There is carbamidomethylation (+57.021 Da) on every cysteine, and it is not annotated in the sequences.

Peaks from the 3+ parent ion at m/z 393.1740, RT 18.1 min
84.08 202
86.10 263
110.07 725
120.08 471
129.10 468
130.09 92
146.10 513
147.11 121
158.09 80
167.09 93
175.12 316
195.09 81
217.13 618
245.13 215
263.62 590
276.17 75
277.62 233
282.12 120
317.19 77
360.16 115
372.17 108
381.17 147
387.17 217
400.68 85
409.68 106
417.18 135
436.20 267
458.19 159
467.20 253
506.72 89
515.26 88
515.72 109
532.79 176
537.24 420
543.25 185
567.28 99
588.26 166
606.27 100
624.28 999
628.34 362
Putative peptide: (+26.02)-FADGHSTCTR
Confidence in the match: favoured, 80%
Other candidates: none
Precursor neutral mass: 1176.500 Da
Identified fragments:
84.08 202 n/a
86.10 263 n/a
110.07 725 imm. H
120.08 471 imm. F
129.10 468 n/a
130.09 92 n/a
146.10 513 a1
147.11 121 n/a
158.09 80 y1-NH3
167.09 93 int. GH-CO
175.12 316 y1
195.09 81 int. GH
217.13 618 a2
245.13 215 b2
263.62 590 n/a
276.17 75 y2
277.62 233 b5²⁺
282.12 120 int. GHS
317.19 77 n/a
360.16 115 b3
372.17 108 y6-H2O²⁺
381.17 147 y6²⁺
387.17 217 p-H2O³⁺
400.68 85 y7-H2O²⁺
409.68 106 y7²⁺
417.18 135 b4
436.20 267 y3
458.19 159 y8-H2O²⁺
467.20 253 y8²⁺
506.72 89 n/a
515.26 88 n/a
515.72 109 n/a
532.79 176 n/a
537.24 420 y4
543.25 185 n/a
567.28 99 n/a
588.26 166 n/a
606.27 100 y5-H2O
624.28 999 y5
628.34 362 n/a

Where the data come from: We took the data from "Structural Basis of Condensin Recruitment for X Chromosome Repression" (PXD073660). The sample was prepared from Caenorhabditis elegans. Sample details: treatment: BS3 cross-linking; dose: 0.5 mM BS3; extract: in-gel trypsin digest of cross-linked bands. Digested with trypsin. The peptides were measured on Orbitrap Ascend.